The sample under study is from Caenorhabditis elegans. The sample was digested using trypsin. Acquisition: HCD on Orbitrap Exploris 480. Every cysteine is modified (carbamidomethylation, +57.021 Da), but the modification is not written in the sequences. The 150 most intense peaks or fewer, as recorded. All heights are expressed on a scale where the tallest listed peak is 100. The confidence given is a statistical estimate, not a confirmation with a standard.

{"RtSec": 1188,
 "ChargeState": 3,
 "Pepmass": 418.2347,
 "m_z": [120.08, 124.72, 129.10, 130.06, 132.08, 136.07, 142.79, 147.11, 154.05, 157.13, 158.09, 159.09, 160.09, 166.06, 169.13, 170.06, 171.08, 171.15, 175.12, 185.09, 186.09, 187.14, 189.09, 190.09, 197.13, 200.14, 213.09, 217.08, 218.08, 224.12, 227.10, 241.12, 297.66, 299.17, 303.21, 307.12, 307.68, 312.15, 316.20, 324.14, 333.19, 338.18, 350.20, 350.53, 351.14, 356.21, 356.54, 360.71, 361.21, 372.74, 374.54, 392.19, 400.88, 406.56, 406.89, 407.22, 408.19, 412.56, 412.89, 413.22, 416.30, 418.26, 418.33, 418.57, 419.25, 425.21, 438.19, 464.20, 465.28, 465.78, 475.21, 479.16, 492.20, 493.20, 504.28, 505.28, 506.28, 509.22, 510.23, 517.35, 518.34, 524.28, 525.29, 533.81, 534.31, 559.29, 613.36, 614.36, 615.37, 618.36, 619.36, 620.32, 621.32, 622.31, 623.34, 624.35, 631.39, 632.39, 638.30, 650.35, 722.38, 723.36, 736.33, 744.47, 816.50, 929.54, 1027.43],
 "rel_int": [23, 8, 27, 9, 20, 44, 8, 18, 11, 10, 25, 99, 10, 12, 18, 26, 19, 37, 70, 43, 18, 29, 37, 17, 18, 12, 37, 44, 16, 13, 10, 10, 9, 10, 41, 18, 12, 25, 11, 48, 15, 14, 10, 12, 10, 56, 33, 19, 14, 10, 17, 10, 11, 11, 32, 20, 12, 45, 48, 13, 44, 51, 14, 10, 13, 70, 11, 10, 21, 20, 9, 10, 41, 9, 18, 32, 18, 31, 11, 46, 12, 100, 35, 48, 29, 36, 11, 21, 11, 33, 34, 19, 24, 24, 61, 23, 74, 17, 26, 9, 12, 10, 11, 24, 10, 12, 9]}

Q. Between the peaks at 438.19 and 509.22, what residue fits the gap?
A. The spacing comes out at 71.03. That corresponds to alanine (A), residue mass 71.04.

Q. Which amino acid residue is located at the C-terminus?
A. Arginine (R).

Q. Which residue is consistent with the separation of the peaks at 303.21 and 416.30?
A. Between the peaks lies a gap of 113.09, matching leucine or isoleucine (L/I), for which the residue mass is 113.08.

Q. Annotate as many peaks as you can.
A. imm. W (159.09) | y5 (631.39) | y1 (175.12) | y9+++ (356.21) | y9++ (533.81) | b2 (324.14) | parent-NH3+++ M+1 (412.89) | y4 (517.35) | parent-NH3+++ (412.56) | y3 (416.30) | b4-NH3 (492.20) | y2 (303.21) | y9+++ M+1 (356.54) | b4 (509.22) | y9++ M+1 (534.31) | y1-NH3 (158.09) | b5 (622.31) | y6 (744.47) | y8++ (465.28) | y5-NH3 (614.36) | y8++ M+1 (465.78) | y5 M+1 (632.39) | parent-NH3+++ M+2 (413.22) | y4 M+1 (518.34) | y8 (929.54) | y5-NH3++ (307.68) | y3-NH3++ (200.14) | y5-NH3 M+1 (615.37) | y5-H2O (613.36) | b4 M+1 (510.23) | b3 (438.19) | y5++ (316.20) | y6++ (372.74) | int. NAL (299.17) | imm. W M+1 (160.09) | b4-NH3 M+1 (493.20)

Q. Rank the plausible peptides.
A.
1) WHNALNTLKR (confidence 99%)